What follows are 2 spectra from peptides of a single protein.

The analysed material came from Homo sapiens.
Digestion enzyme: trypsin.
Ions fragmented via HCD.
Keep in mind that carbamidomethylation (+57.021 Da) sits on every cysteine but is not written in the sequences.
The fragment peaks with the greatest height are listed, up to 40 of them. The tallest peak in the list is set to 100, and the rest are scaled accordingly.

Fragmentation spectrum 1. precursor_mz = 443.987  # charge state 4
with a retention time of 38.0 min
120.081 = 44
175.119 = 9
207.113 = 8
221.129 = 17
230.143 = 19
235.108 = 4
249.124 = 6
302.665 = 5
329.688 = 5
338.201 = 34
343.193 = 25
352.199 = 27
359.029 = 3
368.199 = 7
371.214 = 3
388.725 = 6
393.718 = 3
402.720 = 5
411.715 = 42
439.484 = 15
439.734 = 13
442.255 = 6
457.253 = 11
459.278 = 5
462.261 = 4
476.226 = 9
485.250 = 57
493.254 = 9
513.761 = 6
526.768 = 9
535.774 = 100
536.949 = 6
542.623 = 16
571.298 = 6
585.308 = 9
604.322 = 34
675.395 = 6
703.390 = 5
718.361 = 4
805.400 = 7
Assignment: FGRDKVTFSFEAGRR
Certainty: very strong, 99%
Fragment matches:
120.081 = 44 immonium F
175.119 = 9 y1
207.113 = 8 int. FS-CO
221.129 = 17 int. TF-CO
230.143 = 19 y4²⁺
235.108 = 4 int. FS
249.124 = 6 int. TF
302.665 = 5 b5²⁺
329.688 = 5 unknown
338.201 = 34 unknown
343.193 = 25 unknown
352.199 = 27 b6²⁺
359.029 = 3 unknown
368.199 = 7 y6²⁺
371.214 = 3 y3-NH3
388.725 = 6 unknown
393.718 = 3 b7-H2O²⁺
402.720 = 5 b7²⁺
411.715 = 42 y7²⁺
439.484 = 15 precursor-H2O⁴⁺
439.734 = 13 precursor-NH3⁴⁺
442.255 = 6 y4-NH3
457.253 = 11 int. GRDK
459.278 = 5 y4
462.261 = 4 unknown
476.226 = 9 b4
485.250 = 57 y8²⁺
493.254 = 9 unknown
513.761 = 6 unknown
526.768 = 9 y9-H2O²⁺
535.774 = 100 y9²⁺
536.949 = 6 unknown
542.623 = 16 y14³⁺
571.298 = 6 y5-NH3
585.308 = 9 y10²⁺
604.322 = 34 b5
675.395 = 6 a6
703.390 = 5 b6
718.361 = 4 y6-NH3
805.400 = 7 y7-NH3

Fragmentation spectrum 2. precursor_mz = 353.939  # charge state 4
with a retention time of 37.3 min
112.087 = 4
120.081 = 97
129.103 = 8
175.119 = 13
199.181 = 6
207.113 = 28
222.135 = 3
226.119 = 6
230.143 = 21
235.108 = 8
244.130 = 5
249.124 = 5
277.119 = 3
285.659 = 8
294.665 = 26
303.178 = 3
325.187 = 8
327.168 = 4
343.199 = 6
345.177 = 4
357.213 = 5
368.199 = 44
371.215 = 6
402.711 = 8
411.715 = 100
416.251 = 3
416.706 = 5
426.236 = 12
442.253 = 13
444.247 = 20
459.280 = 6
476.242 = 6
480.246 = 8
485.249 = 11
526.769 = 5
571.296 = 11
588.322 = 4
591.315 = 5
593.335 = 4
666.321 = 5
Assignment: DKVTFSFEAGRR
Certainty: very strong, 99%
Fragment matches:
112.087 = 4 immonium R-NH3
120.081 = 97 immonium F
129.103 = 8 unknown
175.119 = 13 y1
199.181 = 6 unknown
207.113 = 28 int. FS-CO
222.135 = 3 unknown
226.119 = 6 b2-H2O
230.143 = 21 y4²⁺
235.108 = 8 int. FS
244.130 = 5 b2
249.124 = 5 int. TF
277.119 = 3 int. FE
285.659 = 8 y5-H2O²⁺
294.665 = 26 y5²⁺
303.178 = 3 unknown
325.187 = 8 b3-H2O
327.168 = 4 unknown
343.199 = 6 b3
345.177 = 4 unknown
357.213 = 5 unknown
368.199 = 44 y6²⁺
371.215 = 6 y3-NH3
402.711 = 8 y7-H2O²⁺
411.715 = 100 y7²⁺
416.251 = 3 a4
416.706 = 5 unknown
426.236 = 12 b4-H2O
442.253 = 13 y4-NH3
444.247 = 20 b4
459.280 = 6 y4
476.242 = 6 y8-H2O²⁺
480.246 = 8 unknown
485.249 = 11 y8²⁺
526.769 = 5 y9-H2O²⁺
571.296 = 11 y5-NH3
588.322 = 4 y5
591.315 = 5 b5
593.335 = 4 unknown
666.321 = 5 unknown

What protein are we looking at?
Docking protein 2 (DOK2, O60496).

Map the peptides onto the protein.
FGRDKVTFSFEAGRR (202-216), DKVTFSFEAGRR (205-216).

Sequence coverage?
15 of 412 residues covered (4%).